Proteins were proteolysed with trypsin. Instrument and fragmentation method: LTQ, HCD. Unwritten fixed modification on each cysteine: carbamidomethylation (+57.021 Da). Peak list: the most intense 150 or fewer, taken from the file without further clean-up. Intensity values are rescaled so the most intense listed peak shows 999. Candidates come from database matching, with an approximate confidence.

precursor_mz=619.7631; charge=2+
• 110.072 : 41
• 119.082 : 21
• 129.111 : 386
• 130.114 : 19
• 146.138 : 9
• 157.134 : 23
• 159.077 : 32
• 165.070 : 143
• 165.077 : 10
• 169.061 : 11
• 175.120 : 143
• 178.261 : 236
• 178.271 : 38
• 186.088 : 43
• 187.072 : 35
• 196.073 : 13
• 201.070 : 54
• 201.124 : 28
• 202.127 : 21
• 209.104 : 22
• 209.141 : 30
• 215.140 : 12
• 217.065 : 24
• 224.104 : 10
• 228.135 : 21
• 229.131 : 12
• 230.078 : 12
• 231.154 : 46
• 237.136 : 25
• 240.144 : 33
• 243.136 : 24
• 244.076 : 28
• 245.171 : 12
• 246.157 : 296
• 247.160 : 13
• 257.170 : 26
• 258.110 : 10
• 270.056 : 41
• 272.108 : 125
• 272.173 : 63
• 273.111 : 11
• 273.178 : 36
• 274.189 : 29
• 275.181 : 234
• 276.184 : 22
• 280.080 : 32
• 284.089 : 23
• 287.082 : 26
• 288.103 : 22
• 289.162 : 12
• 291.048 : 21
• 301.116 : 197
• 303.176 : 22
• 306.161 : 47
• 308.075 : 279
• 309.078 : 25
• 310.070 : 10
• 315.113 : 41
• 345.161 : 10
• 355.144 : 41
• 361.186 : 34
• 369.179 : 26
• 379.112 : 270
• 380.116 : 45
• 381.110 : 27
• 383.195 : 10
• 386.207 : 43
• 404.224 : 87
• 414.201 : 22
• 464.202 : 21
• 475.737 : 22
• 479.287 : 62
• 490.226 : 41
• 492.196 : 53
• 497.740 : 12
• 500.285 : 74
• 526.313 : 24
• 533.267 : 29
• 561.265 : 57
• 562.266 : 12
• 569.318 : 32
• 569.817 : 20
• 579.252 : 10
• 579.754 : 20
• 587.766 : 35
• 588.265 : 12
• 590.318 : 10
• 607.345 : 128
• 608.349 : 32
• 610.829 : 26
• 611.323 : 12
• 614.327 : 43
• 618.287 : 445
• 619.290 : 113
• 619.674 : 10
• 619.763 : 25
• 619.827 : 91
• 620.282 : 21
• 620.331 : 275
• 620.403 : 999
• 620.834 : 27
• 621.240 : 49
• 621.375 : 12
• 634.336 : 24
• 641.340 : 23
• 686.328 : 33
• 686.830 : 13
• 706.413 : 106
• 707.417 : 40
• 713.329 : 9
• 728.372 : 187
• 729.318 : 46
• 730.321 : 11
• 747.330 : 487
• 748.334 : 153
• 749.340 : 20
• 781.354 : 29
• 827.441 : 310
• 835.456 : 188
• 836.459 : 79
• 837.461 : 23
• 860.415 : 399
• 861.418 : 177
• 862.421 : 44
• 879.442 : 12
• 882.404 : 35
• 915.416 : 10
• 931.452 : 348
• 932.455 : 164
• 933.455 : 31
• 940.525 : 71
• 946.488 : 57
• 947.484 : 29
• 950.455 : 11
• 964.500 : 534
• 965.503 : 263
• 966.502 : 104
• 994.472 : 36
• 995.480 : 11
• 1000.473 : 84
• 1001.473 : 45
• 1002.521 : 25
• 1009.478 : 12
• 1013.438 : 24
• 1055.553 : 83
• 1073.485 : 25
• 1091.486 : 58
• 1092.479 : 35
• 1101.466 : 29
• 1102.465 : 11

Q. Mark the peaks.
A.
mz,ion
175.12,y1 +R
246.16,y2 +A
361.19,y3 +D
490.23,y4 +E
561.27,y5 +A
747.33,y7 +EG
860.42,y8 +L
931.45,y9 +A
1091.49,y10 +C
308.08,b2 +M[Oxidation]C
379.11,b3 +A
492.20,b4 +L
229.13,y2-NH3
729.32,y7-H2O
244.08,b2-CH4SO
315.11,b3-CH4SO
280.08,a2
464.20,a4
587.77,prec-CH4SO^2
619.76,prec^2
258.11,internal EGA
345.16,internal CAL
247.16,y2 isotope
309.08,b2 isotope
380.12,b3 isotope
562.27,y5 isotope
588.27,prec-CH4SO^2 isotope
730.32,y7-H2O isotope
748.33,y7 isotope
749.34,y7 2nd isotope
861.42,y8 isotope
862.42,y8 2nd isotope
932.46,y9 isotope
933.46,y9 2nd isotope

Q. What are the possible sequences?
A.
1. M[Oxidation]CALEGAEDAR, probability 0.99

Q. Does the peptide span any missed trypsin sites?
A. Missed sites: 0.

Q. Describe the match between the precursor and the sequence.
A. A theoretical m/z of 619.7606 puts the error at +4.0 ppm.

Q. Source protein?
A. O-succinylhomoserine sulfhydrylase (metZ, Q2KCU5), residues 70 to 80.